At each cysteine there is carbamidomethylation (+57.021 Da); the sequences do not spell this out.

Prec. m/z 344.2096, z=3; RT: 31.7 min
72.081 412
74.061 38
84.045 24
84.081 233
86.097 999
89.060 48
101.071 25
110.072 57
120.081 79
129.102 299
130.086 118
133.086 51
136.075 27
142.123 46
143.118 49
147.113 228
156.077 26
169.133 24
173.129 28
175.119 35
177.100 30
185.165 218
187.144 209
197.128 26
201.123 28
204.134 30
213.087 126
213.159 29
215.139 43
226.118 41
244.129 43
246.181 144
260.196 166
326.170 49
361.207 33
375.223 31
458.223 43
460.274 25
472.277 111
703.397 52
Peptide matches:
- LTLDKVDVK | 99%
Formula: C46H83N11O15 | Calculated monoisotopic mass: 1029.6070 Da | Intensity explained: 68% | Backbone bonds with an ion: 6 of 8 | Precursor neutral mass: 1029.607 Da | Residues the ladder does not order: L1-T2, D4-K5
Fragment assignments: 72.08 [immonium V]; 74.06 [y1++]; 84.08 [immonium K-NH3]; 86.10 [immonium L/I]; 129.10 [y1-H2O]; 130.09 [y1-NH3]; 147.11 [y1]; 187.14 [a2]; 197.13 [b2-H2O]; 215.14 [b2]; 244.13 [int. DK]; 246.18 [y2]; 361.21 [y3]; 458.22 [int. DKVD]; 460.27 [y4]; 703.40 [y6]

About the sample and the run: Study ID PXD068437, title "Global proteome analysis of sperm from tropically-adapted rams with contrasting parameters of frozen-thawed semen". The biological source of the sample is Ovis aries. Sample details: strain: hair sheep. Peptides were produced with trypsin as the protease. The experiment used Q Exactive Plus as its mass spectrometer.